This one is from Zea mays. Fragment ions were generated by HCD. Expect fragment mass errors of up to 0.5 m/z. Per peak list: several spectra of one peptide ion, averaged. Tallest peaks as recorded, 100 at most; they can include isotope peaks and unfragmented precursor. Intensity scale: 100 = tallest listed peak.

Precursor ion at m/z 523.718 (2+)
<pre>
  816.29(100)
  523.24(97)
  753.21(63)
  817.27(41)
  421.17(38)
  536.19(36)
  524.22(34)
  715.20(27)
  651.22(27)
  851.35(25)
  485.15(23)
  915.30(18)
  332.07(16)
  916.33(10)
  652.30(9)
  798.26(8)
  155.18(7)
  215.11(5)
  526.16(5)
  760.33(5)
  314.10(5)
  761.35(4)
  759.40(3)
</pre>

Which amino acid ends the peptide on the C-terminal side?
R = arginine.

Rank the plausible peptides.
  MVTDDYM[Oxidation]R (secure)

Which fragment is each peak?
314.10 b3-H2O, 332.07 b3, 485.15 y3, 715.20 y5, 798.26 y6-H2O, 816.29 y6, 817.27 y6 13C, 915.30 y7, 916.33 y7 13C